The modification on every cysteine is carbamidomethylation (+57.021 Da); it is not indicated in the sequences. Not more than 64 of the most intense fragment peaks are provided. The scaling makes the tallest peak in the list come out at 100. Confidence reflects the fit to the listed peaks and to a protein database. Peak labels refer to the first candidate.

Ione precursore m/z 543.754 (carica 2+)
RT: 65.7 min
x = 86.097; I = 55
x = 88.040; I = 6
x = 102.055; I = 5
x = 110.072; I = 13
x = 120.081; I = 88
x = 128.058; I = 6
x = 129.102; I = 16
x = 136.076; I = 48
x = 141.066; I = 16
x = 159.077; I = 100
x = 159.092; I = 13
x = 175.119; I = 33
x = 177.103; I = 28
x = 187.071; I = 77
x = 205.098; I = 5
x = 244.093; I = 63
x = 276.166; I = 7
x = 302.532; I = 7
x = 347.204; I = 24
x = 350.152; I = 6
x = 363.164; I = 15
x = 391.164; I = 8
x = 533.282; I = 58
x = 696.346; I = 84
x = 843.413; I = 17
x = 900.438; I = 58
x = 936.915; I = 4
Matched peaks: 88.040: a1, 120.081: imm(F), 136.076: imm(Y), 159.077: a2, 159.092: imm(W), 175.119: y1, 177.103: int GF-CO, 187.071: b2, 205.098: int GF, 244.093: b3, 276.166: y2, 347.204: y3, 350.152: int YW, 363.164: a4, 391.164: b4, 533.282: y4, 696.346: y5, 843.413: y6, 900.438: y7
Best hit: DAGFYWATR (almost certain, 99%)
Theoretical neutral mass: 1085.4930 Da | Cleavages seen: 7 of 8 | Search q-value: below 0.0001 | Residues the ladder does not order: D1-A2

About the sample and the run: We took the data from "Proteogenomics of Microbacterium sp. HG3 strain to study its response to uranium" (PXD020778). Source species: Microbacterium sp. The sample: strain: HG3. The digestion used trypsin. Acquisition instrument: Q Exactive HF.